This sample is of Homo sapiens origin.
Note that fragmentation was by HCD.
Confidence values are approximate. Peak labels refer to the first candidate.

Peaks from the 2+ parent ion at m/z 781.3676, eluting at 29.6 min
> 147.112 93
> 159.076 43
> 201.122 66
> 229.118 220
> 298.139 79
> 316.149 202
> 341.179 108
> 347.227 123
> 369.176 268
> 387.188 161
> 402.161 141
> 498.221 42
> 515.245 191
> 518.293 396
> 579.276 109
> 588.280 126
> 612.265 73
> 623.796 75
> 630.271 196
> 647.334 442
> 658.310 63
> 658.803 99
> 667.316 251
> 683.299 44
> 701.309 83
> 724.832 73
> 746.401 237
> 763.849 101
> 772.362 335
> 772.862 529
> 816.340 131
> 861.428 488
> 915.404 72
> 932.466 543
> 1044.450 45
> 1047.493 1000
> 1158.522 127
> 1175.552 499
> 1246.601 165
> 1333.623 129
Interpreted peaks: y1 147.112, int. SA 159.076, a2 201.122, b2 229.118, b3-H2O 298.139, b3 316.149, y3 347.227, b4-H2O 369.176, b4 387.188, int. DSAQ 402.161, b5-NH3 498.221, b5 515.245, y5 518.293, y11-H2O^2+ 579.276, y11^2+ 588.280, b6-H2O 612.265, y12^2+ 623.796, b6 630.271, y6 647.334, y13-H2O^2+ 658.310, y13-NH3^2+ 658.803, y13^2+ 667.316, b7-H2O 683.299, b7 701.309, y14^2+ 724.832, y7 746.401, prec-H2O^2+ 772.362, prec-NH3^2+ 772.862, b8 816.340, y8 861.428, b9 915.404, y9 932.466, b10 1044.450, y10 1047.493, y11-NH3 1158.522, y11 1175.552, y12 1246.601, y13 1333.623
Sequence: LDSAQDADVEGNSLK
Probability: 99%
Molecular formula: C63H104N18O28
Matched intensity: 97%
Protein's organism: Homo sapiens
Observed mass: 1560.721 Da
Stretches of unproven order: G11-N12, S13-L14